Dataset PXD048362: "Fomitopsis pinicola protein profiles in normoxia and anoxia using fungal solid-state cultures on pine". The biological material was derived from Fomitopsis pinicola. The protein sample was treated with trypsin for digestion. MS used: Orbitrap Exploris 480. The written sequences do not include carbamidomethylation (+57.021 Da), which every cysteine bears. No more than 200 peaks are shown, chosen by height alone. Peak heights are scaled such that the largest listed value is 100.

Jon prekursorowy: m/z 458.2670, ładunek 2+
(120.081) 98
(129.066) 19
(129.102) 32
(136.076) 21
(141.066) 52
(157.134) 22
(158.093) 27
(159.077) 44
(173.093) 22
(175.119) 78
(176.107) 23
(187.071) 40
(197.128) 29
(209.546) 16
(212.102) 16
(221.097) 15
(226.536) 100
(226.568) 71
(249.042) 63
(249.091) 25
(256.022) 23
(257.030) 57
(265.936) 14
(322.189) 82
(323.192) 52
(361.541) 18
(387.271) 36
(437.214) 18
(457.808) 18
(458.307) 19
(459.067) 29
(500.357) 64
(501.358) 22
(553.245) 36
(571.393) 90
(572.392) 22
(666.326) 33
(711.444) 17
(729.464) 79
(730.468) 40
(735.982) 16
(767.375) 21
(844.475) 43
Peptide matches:
  ADGTALVIR | very strong
PTMs: none | Calculated monoisotopic mass: 914.5185 Da | Error: +1.0 ppm | Matched intensity: 34% | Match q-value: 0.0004 | Order taken from the database: A1-D2, G3-T4, V7-I8
Peak annotations: 175.119 y_1, 387.271 y_3, 500.357 y_4, 571.393 y_5, 729.464 y_7, 187.071 b_2, 158.093 y_1-NH3, 711.444 y_7-H2O, 159.077 a_2, 501.358 y_4 M+1, 572.392 y_5 M+1, 730.468 y_7 M+1